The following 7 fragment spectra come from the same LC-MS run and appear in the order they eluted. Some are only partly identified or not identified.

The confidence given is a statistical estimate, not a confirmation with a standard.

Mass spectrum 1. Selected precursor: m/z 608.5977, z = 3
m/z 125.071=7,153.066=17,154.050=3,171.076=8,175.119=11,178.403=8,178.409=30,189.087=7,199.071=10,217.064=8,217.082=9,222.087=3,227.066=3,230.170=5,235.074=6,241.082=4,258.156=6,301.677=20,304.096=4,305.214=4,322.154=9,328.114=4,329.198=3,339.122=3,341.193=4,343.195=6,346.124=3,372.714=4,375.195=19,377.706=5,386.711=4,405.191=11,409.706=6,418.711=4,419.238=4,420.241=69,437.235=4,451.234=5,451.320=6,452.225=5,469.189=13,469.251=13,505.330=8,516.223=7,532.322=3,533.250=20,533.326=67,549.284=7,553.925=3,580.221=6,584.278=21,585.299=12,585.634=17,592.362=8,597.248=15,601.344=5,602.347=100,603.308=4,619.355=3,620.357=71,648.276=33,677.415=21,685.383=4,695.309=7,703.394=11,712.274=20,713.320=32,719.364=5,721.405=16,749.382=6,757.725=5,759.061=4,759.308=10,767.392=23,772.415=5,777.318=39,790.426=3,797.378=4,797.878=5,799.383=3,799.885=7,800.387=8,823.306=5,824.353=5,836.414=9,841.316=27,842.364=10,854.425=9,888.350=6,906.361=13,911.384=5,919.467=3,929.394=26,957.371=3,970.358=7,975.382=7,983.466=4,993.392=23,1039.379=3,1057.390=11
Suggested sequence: (tmtpro)-DLSM(ox)SEEDQMM(diox)R [uncertain, 55%] / (tmtpro)-DLSM(ox)SEEDQM(diox)MR [outside chance, 35%]
Annotated peaks (best match):
175.12  y1
469.19  y3
597.25  y4
712.27  y5
841.32  y6
970.36  y7
1057.39  y8
420.24  b1
533.33  b2
620.36  b3
767.39  b4
854.43  b5
983.47  b6
580.22  y4-17
823.31  y6-18
1039.38  y8-18
602.35  b3-18
703.39  b4-64
749.38  b4-18
790.43  b5-64
836.41  b5-18
919.47  b6-64
505.33  a2
592.36  a3
189.09  int. SE-28
199.07  int. SE-18
217.06  int. SM(ox)-18
217.08  int. SE
235.07  int. SM(ox)
328.11  int. SEE-18
346.12  int. SEE
305.21  whole tag

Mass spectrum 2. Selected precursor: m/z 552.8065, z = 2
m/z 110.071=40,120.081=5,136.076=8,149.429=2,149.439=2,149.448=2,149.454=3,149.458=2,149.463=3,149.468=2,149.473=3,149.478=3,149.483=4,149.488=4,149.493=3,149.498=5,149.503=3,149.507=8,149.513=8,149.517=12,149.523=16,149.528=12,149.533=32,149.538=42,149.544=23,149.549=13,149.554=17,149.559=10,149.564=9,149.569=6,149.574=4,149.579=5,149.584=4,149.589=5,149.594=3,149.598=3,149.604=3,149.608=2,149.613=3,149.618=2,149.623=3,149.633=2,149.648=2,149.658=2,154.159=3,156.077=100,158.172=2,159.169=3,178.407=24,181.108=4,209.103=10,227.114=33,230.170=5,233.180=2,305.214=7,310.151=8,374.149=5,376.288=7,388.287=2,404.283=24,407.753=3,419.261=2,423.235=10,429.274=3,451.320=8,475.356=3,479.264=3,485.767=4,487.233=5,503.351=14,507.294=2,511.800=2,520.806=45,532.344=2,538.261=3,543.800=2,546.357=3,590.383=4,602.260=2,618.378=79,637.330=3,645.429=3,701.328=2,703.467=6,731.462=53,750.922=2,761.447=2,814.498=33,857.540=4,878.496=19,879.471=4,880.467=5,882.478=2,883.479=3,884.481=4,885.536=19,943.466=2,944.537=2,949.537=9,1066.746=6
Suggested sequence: (tmtpro)-VVDLM(ox)AH [secure, 99%]
Bond coverage: 6 of 6
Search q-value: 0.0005
Annotated peaks:
156.08  y1
227.11  y2
374.15  y3
487.23  y4
602.26  y5
701.33  y6
404.28  b1
503.35  b2
618.38  b3
731.46  b4
878.50  b5
949.54  b6
209.10  y2-18
310.15  y3-64
423.24  y4-64
538.26  y5-64
637.33  y6-64
814.50  b5-64
885.54  b6-64
376.29  a1
475.36  a2
590.38  a3
703.47  a4
520.81  prec-64(2+)
543.80  prec-18(2+)
110.07  imm. H
305.21  whole tag

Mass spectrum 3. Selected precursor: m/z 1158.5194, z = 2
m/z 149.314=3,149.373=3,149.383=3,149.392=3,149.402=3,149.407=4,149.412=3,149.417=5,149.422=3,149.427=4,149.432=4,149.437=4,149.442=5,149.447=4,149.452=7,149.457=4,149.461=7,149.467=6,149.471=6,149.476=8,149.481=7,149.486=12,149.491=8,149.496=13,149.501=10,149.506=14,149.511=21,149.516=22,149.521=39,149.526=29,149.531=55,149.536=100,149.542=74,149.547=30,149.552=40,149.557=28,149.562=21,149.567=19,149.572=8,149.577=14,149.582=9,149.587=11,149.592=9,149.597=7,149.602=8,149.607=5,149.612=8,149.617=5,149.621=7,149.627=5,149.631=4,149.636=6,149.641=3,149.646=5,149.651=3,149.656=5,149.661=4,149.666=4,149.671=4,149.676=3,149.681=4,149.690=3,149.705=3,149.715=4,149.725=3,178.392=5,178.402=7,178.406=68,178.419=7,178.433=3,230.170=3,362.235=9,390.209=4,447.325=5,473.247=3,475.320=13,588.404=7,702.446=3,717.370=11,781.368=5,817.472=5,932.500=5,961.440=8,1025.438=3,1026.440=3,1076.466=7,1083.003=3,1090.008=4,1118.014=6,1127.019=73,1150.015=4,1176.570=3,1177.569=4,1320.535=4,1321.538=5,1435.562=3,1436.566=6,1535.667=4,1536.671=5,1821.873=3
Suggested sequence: (tmtpro)-GIINDDEDDEDLMM(ox)ASGR [uncertain, 45%] / (tmtpro)-GIINDDEDDEDLM(ox)MASGR [uncertain, 40%]
Annotated peaks (best match):
390.21  y4
781.37  y7
1025.44  y9
362.24  b1
475.32  b2
588.40  b3
702.45  b4
817.47  b5
932.50  b6
1176.57  b8
1535.67  b11
473.25  y5-64
717.37  y7-64
961.44  y9-64
1076.47  y10-64
1320.54  y12-64
1435.56  y13-64
447.33  a2
1026.44  y9+i
1177.57  b8+i
1321.54  y12-64+i
1536.67  b11+i

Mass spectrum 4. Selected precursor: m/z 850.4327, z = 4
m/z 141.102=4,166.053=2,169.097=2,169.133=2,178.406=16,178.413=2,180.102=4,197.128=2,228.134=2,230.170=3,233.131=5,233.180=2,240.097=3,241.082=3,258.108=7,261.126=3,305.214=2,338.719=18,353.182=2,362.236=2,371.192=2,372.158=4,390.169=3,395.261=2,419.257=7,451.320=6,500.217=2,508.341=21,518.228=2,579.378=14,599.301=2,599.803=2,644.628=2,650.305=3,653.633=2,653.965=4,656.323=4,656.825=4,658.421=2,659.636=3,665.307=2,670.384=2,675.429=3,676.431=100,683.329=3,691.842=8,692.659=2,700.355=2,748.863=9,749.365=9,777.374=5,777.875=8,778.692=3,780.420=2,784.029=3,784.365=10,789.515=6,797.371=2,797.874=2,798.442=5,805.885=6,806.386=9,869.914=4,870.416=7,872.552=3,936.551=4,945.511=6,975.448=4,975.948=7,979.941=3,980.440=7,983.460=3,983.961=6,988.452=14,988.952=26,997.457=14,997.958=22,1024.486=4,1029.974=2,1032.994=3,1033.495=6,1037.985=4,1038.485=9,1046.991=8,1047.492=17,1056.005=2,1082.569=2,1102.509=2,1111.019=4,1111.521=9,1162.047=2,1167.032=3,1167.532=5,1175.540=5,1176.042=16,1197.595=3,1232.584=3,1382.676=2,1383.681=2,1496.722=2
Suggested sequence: (tmtpro)-GGPPGQFHDNANGGQN(-nh3)GTVQEIM(ox)IPAGK(tmtpro) [favoured, 70%]
Annotated peaks:
451.32  y1
508.34  y2
579.38  y3
676.43  y4
338.72  y4(2+)
789.52  y5
395.26  y5(2+)
936.55  y6
362.24  b1
419.26  b2
670.38  b5
798.44  b6
945.51  b7
1082.57  b8
1197.60  b9
599.30  b9(2+)
656.32  b10(2+)
1382.68  b11
691.84  b11(2+)
1496.72  b12
748.86  b12(2+)
777.37  b13(2+)
805.89  b14(2+)
869.91  b15(2+)
997.46  b18(2+)
1046.99  b19(2+)
1111.02  b20(2+)
1175.54  b21(2+)
658.42  y4-18
872.55  y6-64
683.33  b11-17(2+)
797.37  b14-17(2+)
988.45  b18-18(2+)
988.95  b18-17(2+)
1037.99  b19-18(2+)
1038.49  b19-17(2+)
1102.51  b20-17(2+)
1167.03  b21-17(2+)
141.10  int. PA-28
169.10  int. PA
228.13  int. VQ
233.13  int. IM(ox)-28
240.10  int. QE-18
258.11  int. QE
261.13  int. IM(ox)
353.18  int. QEI-18
371.19  int. QEI
372.16  int. EIM(ox)-18
390.17  int. EIM(ox)
518.23  int. QEIM(ox)
305.21  whole tag
656.83  b10(2+)+i
749.37  b12(2+)+i
777.88  b13(2+)+i
797.87  b14-17(2+)+i
806.39  b14(2+)+i
870.42  b15(2+)+i
997.96  b18(2+)+i
1047.49  b19(2+)+i
1111.52  b20(2+)+i
1167.53  b21-17(2+)+i
1383.68  b11+i

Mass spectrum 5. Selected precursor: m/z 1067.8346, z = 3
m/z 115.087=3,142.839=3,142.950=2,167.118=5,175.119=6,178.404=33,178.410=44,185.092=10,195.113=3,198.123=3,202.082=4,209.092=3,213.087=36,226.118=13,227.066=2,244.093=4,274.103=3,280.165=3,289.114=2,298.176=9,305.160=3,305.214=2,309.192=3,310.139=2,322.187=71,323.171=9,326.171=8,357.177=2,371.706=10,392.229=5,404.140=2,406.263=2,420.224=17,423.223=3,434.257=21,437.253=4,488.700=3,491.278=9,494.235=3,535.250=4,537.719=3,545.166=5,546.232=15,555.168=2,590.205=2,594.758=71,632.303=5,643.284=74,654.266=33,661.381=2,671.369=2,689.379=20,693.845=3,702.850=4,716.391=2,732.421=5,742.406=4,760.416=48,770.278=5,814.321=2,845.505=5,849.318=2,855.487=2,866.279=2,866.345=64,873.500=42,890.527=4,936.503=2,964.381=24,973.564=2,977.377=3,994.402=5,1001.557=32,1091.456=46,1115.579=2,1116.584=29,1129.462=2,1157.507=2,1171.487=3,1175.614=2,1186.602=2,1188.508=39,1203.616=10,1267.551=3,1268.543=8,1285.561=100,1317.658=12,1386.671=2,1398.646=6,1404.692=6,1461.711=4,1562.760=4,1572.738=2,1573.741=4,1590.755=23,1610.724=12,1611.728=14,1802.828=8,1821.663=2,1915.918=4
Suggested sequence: (tmtpro)-EGPTALQDSNSGEPDIPPPQPDC(cam)GDFR with an M+1 precursor [secure, 99%]
Bond coverage: 22 of 26
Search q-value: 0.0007
Annotated peaks:
175.12  y1
322.19  y2
494.24  y4
654.27  y5
866.35  y7
994.40  y8
1091.46  y9
546.23  y9(2+)
1188.51  y10
594.76  y10(2+)
1285.56  y11
643.28  y11(2+)
1398.65  y12
1610.72  y14
434.26  b1
491.28  b2
689.38  b4
760.42  b5
873.50  b6
1001.56  b7
1116.58  b8
1203.62  b9
1317.66  b10
1404.69  b11
1461.71  b12
1590.76  b13
1802.83  b15
1915.92  b16
305.16  y2-17
849.32  y7-17
977.38  y8-17
488.70  y8-18(2+)
537.72  y9-17(2+)
1171.49  y10-17
1267.55  y11-18
1268.54  y11-17
671.37  b4-18
742.41  b5-18
855.49  b6-18
1386.67  b11-18
1572.74  b13-18
1573.74  b13-17
406.26  a1
661.38  a4
732.42  a5
845.51  a6
973.56  a7
1175.61  a9
1562.76  a13
167.12  int. PP-28
185.09  int. PD-28
195.11  int. PP
198.12  int. PQ-28
202.08  int. SN
213.09  int. PD
226.12  int. PQ
244.09  int. QD
274.10  int. SGE
289.11  int. SNS
323.17  int. PPQ
326.17  int. PDI
357.18  int. LQD
404.14  int. DSNS
420.22  int. PPPQ
423.22  int. PDIP
535.25  int. PPQPD
545.17  int. PDC(cam)GD
632.30  int. PPPQPD
305.21  whole tag
1611.73  y14+i

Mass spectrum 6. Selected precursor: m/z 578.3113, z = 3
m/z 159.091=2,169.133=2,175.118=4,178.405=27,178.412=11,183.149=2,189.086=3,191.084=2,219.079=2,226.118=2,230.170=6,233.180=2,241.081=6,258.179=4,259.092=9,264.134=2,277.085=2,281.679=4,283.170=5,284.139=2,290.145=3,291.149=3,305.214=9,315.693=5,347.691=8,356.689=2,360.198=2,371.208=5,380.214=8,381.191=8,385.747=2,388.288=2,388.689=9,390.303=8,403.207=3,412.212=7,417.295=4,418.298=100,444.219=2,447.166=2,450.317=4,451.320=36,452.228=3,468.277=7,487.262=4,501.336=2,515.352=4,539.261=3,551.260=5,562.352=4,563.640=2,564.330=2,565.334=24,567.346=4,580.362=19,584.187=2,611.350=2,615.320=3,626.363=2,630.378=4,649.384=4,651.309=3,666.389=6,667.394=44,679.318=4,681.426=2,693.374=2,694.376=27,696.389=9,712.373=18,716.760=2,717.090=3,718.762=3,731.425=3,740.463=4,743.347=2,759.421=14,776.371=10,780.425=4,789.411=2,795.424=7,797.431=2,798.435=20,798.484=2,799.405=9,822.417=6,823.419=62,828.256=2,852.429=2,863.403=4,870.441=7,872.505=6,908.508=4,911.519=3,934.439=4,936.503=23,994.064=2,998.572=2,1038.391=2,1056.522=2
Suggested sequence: (tmtpro)-LPPWASPQTM(ox)QR with an M+1 precursor [secure, 99%]
Bond coverage: 8 of 11
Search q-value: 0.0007
Annotated peaks:
175.12  y1
551.26  y4
679.32  y5
776.37  y6
388.69  y6(2+)
863.40  y7
934.44  y8
418.30  b1
515.35  b2
798.48  b4
487.26  y4-64
615.32  y5-64
712.37  y6-64
356.69  y6-64(2+)
799.41  y7-64
870.44  y8-64
1056.52  y9-64
390.30  a1
381.19  int. PPW
452.23  int. PPWA
539.26  int. PPWAS
159.09  imm. W
305.21  whole tag

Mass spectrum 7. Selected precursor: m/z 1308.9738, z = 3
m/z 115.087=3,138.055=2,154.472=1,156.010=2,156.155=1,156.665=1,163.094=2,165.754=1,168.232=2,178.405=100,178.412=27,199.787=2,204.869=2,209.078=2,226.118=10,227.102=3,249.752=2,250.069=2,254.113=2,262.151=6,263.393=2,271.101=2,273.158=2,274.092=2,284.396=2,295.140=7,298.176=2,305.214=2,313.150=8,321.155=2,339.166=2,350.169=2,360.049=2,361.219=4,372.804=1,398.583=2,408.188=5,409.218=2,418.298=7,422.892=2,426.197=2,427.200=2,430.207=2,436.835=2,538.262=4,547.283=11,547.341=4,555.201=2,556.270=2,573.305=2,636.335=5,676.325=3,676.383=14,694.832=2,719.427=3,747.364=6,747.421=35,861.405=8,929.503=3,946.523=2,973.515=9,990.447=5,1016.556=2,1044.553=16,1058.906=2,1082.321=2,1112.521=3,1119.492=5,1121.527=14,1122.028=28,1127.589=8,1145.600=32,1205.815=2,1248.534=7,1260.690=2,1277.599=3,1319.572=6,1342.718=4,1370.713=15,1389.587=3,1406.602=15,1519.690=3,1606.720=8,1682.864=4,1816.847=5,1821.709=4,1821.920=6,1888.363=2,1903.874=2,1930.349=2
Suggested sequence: (tmtpro)-IEEAPEATPQPSQPGPSSPISLSAEEENAEGEVSR with an M+1 precursor [secure, 99%]
Bond coverage: 24 of 34
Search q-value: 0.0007
Annotated peaks:
262.15  y2
361.22  y3
547.28  y5
676.33  y6
747.36  y7
861.41  y8
990.45  y9
1119.49  y10
1248.53  y11
1319.57  y12
1406.60  y13
1519.69  y14
1606.72  y15
1816.85  y17
1903.87  y18
1121.53  y22(2+)
1277.60  y25(2+)
418.30  b1
547.34  b2
676.38  b3
747.42  b4
973.52  b6
1044.55  b7
1145.60  b8
1370.71  b10
1682.86  b13
1389.59  y13-17
1112.52  y22-18(2+)
1127.59  b8-18
719.43  a4
1016.56  a7
1342.72  a10
226.12  int. PQ
227.10  int. PE
295.14  int. QPS-18
298.18  int. SPI
313.15  int. QPS
339.17  int. PGPS
426.20  int. PGPSS
538.26  int. PQPSQ
305.21  whole tag
1122.03  y22(2+)+i

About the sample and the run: The specimen is from Homo sapiens. Enzymatic digestion was performed using trypsin. MS instrument: Orbitrap Fusion Lumos | fragmentation: HCD.